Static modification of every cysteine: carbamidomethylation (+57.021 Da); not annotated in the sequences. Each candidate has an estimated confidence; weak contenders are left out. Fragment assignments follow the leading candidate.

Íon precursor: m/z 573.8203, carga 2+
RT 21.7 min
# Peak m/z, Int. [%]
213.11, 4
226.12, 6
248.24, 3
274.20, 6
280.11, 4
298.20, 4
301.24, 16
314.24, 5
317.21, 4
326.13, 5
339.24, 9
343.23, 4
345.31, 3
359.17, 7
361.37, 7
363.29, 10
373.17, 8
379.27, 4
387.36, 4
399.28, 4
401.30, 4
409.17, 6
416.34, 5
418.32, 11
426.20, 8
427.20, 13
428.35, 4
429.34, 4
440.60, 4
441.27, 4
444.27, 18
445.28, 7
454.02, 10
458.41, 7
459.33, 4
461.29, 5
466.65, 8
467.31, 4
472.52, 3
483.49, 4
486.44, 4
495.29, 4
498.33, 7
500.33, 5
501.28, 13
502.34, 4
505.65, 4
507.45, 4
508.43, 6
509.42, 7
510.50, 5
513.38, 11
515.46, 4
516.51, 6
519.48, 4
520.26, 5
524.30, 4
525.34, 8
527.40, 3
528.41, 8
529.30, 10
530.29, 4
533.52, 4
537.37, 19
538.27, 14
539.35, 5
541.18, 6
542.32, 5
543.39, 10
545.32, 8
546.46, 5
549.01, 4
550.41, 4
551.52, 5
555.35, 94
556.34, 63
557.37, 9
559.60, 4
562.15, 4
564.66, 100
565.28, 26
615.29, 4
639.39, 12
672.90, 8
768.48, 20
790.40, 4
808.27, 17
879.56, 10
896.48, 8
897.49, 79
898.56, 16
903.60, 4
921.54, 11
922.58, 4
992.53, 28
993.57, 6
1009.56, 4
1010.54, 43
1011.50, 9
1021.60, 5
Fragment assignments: 226.12 y2 | 339.24 y3 | 379.27 b3 | 525.34 y5 | 564.66 precursor-H2O(2+) | 639.39 y6 | 768.48 y7 | 790.40 b7-H2O | 879.56 y8-H2O | 897.49 y8 | 898.56 y8+i | 921.54 b8 | 922.58 b8+i | 992.53 b9 | 1010.54 y9 | 1011.50 y9+i
Proposed sequence: K(+8)IEENGELAK(+8)
Chance of being right: 0.99
Modifications: a heavy SILAC label on K1 and a heavy SILAC label on K10
Molecular formula: C36[13C]12H83N9[15N]4O18
Calculated mass: 1145.6263 Da
Mass error: -0.2 ppm
Explained intensity: 34%
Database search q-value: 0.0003
Source protein: Amino acid ABC transporter, amino acid-binding protein (NWMN_2313, A0A0H3KAB2)
Location: 236-245
Neutral mass: 1145.626 Da
Order taken from the database: G6-E7

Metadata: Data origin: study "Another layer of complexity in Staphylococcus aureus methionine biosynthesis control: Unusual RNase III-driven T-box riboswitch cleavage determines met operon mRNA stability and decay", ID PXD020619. Source organism: Staphylococcus aureus subsp. aureus str. Newman. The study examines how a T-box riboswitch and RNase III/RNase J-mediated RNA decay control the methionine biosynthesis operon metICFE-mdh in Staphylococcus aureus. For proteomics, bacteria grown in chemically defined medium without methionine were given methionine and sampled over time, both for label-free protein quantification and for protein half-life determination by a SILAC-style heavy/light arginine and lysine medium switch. The proteins were cleaved with trypsin. The fragmentation method was CID. The fragment scans are low resolution (about ±0.5 m/z).